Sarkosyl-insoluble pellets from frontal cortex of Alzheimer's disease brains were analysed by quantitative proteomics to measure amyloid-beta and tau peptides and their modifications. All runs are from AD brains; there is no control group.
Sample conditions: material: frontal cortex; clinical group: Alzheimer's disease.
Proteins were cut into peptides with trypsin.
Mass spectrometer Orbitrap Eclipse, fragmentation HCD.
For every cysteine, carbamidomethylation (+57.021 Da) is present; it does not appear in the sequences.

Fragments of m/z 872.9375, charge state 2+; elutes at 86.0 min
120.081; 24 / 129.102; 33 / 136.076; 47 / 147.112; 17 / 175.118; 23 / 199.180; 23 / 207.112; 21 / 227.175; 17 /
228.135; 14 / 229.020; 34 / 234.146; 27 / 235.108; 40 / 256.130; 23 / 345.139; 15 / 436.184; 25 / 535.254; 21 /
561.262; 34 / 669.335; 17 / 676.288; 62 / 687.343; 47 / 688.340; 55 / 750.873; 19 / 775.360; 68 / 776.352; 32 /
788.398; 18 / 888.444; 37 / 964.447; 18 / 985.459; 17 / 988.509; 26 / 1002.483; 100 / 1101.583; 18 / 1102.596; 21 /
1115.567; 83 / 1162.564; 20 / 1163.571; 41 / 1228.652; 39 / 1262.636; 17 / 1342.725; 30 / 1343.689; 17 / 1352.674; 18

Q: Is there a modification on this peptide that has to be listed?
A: Negative.

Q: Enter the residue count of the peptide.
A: It contains 15 residues.

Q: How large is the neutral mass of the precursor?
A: By the relation M = (m/z − 1.00728) × 2, M is 1743.860 Da.

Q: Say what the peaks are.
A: 175.118 is y1, 256.130 is b3-H2O, 345.139 is int(TEN), 561.262 is y4, 676.288 is y5, 775.360 is y6, 888.444 is y7, 985.459 is y8-NH3, 1002.483 is y8, 1115.567 is y9, 1228.652 is y10

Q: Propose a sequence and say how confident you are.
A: {"ATTENLLNLVDQEER": "99%"}

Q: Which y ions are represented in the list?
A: y1, y4, y5, y6, y7, y8, y9 and y10.

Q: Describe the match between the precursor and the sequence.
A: The calculated value is m/z 872.9392, and the resulting error is -2.0 ppm.

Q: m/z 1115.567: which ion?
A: At m/z 1115.567 the ion is y9, which denotes the last 9 residues (LNLVDQEER), charge 1+.

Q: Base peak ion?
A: What appears at m/z 1002.483 is y8, namely the last 8 residues (NLVDQEER), charge 1+.